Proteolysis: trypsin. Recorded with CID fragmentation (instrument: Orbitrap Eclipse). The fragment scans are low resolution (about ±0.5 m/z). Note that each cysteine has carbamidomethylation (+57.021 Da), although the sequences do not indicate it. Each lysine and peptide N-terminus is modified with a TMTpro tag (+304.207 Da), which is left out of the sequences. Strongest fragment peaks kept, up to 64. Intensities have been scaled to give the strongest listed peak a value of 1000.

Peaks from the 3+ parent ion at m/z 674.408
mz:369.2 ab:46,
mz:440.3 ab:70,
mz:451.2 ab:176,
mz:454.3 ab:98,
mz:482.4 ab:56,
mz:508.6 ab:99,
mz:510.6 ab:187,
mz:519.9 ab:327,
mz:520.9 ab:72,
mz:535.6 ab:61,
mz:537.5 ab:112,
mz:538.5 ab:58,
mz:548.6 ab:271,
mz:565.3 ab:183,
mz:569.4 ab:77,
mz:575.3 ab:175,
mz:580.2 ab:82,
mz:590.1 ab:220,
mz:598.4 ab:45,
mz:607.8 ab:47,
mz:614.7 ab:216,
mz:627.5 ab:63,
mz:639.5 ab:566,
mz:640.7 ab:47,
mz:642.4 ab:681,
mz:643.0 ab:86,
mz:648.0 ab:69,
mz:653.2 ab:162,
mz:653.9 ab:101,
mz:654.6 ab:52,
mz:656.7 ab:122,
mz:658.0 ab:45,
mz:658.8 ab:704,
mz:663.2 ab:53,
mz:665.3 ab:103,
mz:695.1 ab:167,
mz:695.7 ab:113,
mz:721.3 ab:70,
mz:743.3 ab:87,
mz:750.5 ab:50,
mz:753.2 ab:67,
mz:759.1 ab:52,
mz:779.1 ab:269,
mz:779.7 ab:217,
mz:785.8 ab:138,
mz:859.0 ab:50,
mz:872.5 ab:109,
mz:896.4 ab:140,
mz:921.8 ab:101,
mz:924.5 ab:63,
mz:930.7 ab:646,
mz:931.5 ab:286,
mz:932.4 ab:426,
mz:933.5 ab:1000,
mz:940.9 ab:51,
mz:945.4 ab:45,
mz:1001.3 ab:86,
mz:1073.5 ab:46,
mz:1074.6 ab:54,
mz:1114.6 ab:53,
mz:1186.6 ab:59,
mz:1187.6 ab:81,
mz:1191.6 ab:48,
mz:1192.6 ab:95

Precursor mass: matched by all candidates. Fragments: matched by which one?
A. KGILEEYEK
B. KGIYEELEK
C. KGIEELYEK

KGILEEYEK, listed as A. Matching the b and y ions to the spectrum gives 15 for A, 11 for B and 11 for C.

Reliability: 99%
Assignments: b(1)++ 369.2; y(1) 451.2; b(3)++ 454.3; b(5)++ 575.3; y(2) 580.2; y(7)++ 614.7; y(8)++ 643.0; y(3) 743.3; b(8)++ 785.8; y(4) 872.5; y(5) 1001.3; y(6) 1114.6